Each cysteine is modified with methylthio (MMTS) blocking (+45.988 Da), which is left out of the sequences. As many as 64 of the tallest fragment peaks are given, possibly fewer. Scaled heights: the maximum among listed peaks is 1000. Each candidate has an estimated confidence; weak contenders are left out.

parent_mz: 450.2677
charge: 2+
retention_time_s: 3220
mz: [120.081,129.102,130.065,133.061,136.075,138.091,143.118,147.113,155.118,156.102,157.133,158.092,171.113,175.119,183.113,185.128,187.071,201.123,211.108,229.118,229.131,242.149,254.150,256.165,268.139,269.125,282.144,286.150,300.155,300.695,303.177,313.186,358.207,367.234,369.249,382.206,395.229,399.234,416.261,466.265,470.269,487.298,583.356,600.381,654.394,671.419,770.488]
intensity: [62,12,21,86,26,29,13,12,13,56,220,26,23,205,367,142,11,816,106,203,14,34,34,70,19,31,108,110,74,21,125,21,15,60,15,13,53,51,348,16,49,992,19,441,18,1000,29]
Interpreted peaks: 175.119 y1; 303.177 y2; 416.261 y3; 487.298 y4; 600.381 y5; 300.695 y5 2+; 671.419 y6; 770.488 y7; 229.118 b2; 300.155 b3; 158.092 y1-NH3; 286.150 y2-NH3; 399.234 y3-NH3; 470.269 y4-NH3; 583.356 y5-NH3; 654.394 y6-NH3; 211.108 b2-H2O; 282.144 b3-H2O; 395.229 b4-H2O; 466.265 b5-H2O; 201.123 a2; 143.118 int. VA-CO; 157.133 int. AL-CO; 171.113 int. VA; 185.128 int. AL; 242.149 int. LQ; 256.165 int. ALA; 313.186 int. ALQ; 369.249 int. ALAL
What it could be: {"EVALALQR": "near certain, 99%"}
Monoisotopic mass: 898.5236 Da; Mass error: -3.1 ppm; Intensity explained: 86%; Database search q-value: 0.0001; Organism: Marchantia polymorpha; Measured neutral mass: 898.521 Da

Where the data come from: The analysed material came from Marchantia polymorpha. Peptides were produced with trypsin as the protease. Instrument = Orbitrap Exploris 480; fragmentation = HCD.